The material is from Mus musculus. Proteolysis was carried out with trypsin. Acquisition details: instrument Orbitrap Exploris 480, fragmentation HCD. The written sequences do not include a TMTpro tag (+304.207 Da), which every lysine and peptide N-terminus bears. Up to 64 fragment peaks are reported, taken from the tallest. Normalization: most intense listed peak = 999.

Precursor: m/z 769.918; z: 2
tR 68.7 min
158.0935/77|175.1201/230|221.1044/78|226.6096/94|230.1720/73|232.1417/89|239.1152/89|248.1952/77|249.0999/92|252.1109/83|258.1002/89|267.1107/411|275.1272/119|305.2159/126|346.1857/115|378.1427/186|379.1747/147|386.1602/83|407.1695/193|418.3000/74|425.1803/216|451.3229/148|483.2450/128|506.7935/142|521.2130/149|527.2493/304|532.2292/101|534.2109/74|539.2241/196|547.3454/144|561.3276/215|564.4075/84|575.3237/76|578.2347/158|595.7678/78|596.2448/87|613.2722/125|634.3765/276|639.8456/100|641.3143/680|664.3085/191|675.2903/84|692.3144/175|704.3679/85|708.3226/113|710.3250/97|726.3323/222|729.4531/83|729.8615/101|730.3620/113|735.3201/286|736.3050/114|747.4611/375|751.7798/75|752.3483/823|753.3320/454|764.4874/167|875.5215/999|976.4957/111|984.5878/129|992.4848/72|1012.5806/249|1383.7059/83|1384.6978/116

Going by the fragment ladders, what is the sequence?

A neutral mass of 1537.821 Da follows from the precursor at m/z 769.918 with charge 2+.

Start at 19.018 (water plus a proton) and follow the y series from the C-terminus:
y ion 527.2493: +508.2315 = unidentified residues
y ion 664.3085: +137.0592 = H
y ion 992.4848: +328.1763 = unidentified residues
MH+ - last y ion: 546.34 = a gap that could be E + L/I, after taking off the terminal +304.21

b ladder, read from the N-terminal end, beginning with a proton (1.007):
b1 418.3000: +417.2927 = L/I with the terminal +304.21
b2 547.3454: +129.0454 = E
b3 634.3765: +87.0311 = S
b4 747.4611: +113.0846 = L/I
b5 875.5215: +128.0604 = Q
b6 1012.5806: +137.0591 = H
The gap from the last b ion to the whole peptide (MH+, less water) is 508.24, which corresponds to unidentified residues

What the steps support is LESLQH<508.2315>; they leave the rest open. Each L may be isoleucine.

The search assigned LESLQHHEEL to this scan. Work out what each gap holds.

508.2315 = HEEL (calculated 508.228)
Calculated mass 1537.806 Da; observed 1537.821 Da.

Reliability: 99%
Identified fragments: 527.2493 y4; 664.3085 y5; 992.4848 y8; 418.3000 b1; 547.3454 b2; 634.3765 b3; 747.4611 b4; 875.5215 b5; 1012.5806 b6; 506.7935 b6^2+; 575.3237 b7^2+; 639.8456 b8^2+; 704.3679 b9^2+; 729.4531 b4-H2O; 984.5878 a6; 532.2292 int. QHHE; 305.2159 cleaved tag